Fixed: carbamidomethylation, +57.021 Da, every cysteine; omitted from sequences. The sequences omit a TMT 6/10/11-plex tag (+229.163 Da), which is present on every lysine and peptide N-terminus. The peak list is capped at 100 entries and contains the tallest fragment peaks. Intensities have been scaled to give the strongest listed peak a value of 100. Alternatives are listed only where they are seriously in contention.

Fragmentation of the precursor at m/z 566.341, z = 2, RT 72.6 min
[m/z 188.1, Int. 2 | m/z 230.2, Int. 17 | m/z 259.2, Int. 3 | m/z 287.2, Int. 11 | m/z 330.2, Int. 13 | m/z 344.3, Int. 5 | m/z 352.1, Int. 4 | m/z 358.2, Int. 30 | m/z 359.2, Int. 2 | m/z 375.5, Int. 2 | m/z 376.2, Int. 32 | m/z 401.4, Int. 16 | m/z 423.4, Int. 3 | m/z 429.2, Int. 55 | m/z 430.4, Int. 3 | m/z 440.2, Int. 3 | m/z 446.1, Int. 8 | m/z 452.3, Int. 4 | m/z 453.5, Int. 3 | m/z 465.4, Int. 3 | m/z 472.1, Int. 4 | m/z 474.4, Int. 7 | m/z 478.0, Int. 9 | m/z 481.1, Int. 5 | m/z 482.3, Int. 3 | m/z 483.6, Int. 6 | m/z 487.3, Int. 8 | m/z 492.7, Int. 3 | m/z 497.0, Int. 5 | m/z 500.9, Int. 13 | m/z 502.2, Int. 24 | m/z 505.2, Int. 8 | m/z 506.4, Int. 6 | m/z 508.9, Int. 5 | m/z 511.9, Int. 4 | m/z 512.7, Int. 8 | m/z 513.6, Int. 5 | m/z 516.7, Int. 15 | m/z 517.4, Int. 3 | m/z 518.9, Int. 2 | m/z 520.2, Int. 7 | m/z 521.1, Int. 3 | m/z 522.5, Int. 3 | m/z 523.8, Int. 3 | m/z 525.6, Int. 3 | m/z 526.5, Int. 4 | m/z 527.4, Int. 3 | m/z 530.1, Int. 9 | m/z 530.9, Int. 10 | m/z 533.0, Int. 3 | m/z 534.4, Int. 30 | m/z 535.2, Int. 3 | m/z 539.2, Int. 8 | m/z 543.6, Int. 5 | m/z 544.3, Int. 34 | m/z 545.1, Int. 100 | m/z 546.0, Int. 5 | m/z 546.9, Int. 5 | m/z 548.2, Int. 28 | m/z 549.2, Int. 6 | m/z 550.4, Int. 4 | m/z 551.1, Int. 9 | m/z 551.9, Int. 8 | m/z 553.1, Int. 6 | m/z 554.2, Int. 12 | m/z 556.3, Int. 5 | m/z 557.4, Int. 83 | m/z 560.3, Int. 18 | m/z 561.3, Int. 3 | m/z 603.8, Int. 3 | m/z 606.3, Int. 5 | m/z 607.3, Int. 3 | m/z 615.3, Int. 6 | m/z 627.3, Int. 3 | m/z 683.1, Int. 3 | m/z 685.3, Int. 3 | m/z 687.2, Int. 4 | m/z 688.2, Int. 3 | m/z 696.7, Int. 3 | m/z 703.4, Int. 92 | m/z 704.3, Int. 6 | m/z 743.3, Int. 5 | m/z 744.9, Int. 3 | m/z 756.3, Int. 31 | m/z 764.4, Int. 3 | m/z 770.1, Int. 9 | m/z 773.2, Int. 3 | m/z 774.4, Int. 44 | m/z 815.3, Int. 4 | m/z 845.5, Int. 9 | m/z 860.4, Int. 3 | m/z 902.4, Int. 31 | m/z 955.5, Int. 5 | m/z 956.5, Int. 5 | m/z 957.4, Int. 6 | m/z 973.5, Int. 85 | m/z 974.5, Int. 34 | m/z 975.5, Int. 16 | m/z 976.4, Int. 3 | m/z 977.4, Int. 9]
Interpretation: GAAPTEK 0.98
PTMs: only the fixed ones | Matched intensity: 36% | Bonds covered: 6 of 6 | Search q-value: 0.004 | Species: Rattus norvegicus | Observed mass: 1130.667 Da
Fragment ions: 259.2 is a1, 287.2 is b1, 330.2 is a2, 358.2 is b2, 376.2 is y1, 401.4 is a3, 429.2 is b3, 430.4 is b3 isotope, 557.4 is precursor-H2O++, 606.3 is y3, 627.3 is b5, 703.4 is y4, 704.3 is y4 isotope, 756.3 is b6, 774.4 is y5, 845.5 is y6

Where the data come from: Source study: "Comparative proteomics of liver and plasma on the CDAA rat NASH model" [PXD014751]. The sample originates from Rattus norvegicus. The protease used was trypsin. Instrument = Orbitrap Fusion Lumos; fragmentation = CID. Fragment tolerance: 0.5 m/z.